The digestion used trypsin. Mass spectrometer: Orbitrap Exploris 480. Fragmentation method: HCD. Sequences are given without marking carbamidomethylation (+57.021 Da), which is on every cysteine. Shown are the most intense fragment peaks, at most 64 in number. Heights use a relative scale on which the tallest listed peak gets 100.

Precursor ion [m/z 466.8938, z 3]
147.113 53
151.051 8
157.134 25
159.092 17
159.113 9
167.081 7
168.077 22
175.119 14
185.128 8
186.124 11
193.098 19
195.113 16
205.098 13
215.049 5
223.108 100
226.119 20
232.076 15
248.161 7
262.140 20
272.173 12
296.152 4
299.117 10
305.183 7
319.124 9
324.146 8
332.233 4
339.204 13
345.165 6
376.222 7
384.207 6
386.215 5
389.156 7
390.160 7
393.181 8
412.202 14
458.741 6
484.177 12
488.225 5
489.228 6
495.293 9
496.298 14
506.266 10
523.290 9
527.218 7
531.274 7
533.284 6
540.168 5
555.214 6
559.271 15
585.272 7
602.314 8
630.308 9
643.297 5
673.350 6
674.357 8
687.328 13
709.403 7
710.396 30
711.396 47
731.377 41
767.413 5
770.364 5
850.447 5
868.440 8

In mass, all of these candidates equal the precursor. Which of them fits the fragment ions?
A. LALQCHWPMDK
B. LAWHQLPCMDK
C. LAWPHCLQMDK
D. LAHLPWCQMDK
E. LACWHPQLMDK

E
Matched fragment ions of the b and y series: 5 for A, 5 for B, 5 for C, 5 for D and 8 for E.

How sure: 0.99
Matched peaks: y1 147.113, a2 157.134, imm W 159.092, b2 185.128, y2 262.140, int PQL 339.204, y3 393.181, int CWH 484.177, y4 506.266, int ACWH 555.214, int PQLMD 585.272, y10^2 643.297, y6 731.377, y7 868.440